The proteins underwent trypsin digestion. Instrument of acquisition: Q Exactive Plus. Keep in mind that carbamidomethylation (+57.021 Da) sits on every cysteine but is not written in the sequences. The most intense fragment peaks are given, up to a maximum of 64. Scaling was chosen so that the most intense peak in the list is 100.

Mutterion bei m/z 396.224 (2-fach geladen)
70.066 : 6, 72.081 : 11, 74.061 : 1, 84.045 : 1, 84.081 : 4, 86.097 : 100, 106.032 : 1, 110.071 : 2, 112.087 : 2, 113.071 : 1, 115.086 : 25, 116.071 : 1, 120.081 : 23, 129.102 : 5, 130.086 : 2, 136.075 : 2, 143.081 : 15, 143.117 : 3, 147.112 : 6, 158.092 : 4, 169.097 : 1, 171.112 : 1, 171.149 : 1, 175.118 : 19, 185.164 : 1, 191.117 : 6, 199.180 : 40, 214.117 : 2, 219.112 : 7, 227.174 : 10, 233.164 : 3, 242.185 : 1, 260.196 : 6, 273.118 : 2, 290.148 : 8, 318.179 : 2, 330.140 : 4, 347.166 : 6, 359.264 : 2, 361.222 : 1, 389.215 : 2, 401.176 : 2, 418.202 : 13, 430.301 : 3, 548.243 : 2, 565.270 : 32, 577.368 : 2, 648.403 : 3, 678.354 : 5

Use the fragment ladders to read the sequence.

The neutral mass of the precursor (m/z 396.224, 2+) is 790.433 Da.

From a start of water plus a proton (19.018), the y ions read from the C-terminal end:
y1 175.118: +156.100 = R
y2 290.148: +115.030 = D
y3 347.166: +57.018 = G
y4 418.202: +71.036 = A
y5 565.270: +147.068 = F
y6 678.354: +113.084 = L/I
From the end of the y ladder to the whole peptide (MH+): 113.09 = L/I

It matches LLFAGDR, which is 790.434 Da by calculation. Telling L from I takes more than these masses.

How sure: almost certain, 99%
Fragment matches: y1 at 175.118 | y2 at 290.148 | y3 at 347.166 | y4 at 418.202 | y5 at 565.270 | y6 at 678.354 | b2 at 227.174 | y1-NH3 at 158.092 | y2-NH3 at 273.118 | y3-NH3 at 330.140 | y4-NH3 at 401.176 | y5-NH3 at 548.243 | a2 at 199.180 | internal-FA-CO at 191.117 | internal-FA at 219.112 | internal-LFAG at 389.215 | Imm-L/I at 86.097 | Imm-R-NH3 at 112.087 | Imm-F at 120.081